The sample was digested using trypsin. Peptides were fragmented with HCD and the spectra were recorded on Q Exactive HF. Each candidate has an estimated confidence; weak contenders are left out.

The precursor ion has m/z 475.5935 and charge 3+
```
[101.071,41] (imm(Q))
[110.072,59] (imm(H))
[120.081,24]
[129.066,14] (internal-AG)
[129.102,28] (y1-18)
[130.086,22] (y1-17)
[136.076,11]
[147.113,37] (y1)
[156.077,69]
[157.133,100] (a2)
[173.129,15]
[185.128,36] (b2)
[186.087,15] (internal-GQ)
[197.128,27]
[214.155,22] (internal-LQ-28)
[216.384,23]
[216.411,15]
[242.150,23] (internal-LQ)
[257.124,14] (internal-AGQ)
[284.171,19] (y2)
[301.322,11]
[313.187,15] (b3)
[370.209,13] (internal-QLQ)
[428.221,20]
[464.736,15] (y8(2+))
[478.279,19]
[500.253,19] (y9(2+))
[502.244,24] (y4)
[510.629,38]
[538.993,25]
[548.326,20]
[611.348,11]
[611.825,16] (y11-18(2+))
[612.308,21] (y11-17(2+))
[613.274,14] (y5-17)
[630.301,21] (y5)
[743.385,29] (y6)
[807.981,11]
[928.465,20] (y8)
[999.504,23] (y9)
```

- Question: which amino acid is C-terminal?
  K (lysine).

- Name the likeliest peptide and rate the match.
  ALQLAGQLQSMHK
ID confidence: 0.99